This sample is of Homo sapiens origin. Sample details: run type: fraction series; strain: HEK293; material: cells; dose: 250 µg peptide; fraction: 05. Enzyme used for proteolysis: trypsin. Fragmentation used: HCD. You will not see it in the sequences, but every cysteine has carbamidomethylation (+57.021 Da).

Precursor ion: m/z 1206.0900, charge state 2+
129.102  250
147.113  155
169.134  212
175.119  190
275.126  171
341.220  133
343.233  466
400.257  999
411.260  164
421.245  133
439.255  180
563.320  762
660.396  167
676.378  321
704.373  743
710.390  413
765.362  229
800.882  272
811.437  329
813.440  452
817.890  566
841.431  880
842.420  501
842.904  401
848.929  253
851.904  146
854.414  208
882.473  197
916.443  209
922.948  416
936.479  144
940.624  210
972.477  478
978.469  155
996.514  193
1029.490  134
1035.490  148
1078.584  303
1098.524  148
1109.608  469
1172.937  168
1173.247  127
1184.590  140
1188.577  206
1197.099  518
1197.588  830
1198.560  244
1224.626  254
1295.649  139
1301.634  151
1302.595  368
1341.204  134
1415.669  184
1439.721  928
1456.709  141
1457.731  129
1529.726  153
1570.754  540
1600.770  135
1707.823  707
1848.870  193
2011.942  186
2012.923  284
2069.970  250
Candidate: [Gln->pyro-Glu]-QLTLQHHMGSADLNATFYGPVK (0.99)
Chemical formula: C108H163N29O32S
Calculated monoisotopic mass: 2410.1740 Da
Precursor error: -3.5 ppm
Protein: Cullin-3 (CUL3, Q13618)
Residues: 547-568
Assigned peaks:
ion	m/z
y1-H2O	129.10
y1	147.11
HH internal	275.13
y3	343.23
y4	400.26
a4	411.26
b4-H2O	421.25
b4	439.26
y5	563.32
a6	676.38
b6	704.37
y6	710.39
b14²⁺	765.36
b15²⁺	800.88
y7	811.44
a7	813.44
b7	841.43
b16-NH3²⁺	842.90
y16²⁺	854.41
y8	882.47
y17²⁺	922.95
b8	972.48
y18-NH3²⁺	978.47
y9	996.51
b9	1029.49
b10-H2O	1098.52
y10	1109.61
prec-H2O²⁺	1197.10
prec-NH3²⁺	1197.59
y11	1224.63
y12	1295.65
b12	1302.60
b13	1415.67
y14	1439.72
b14	1529.73
y15	1570.75
b15	1600.77
y16	1707.82
b17	1848.87
b18	2011.94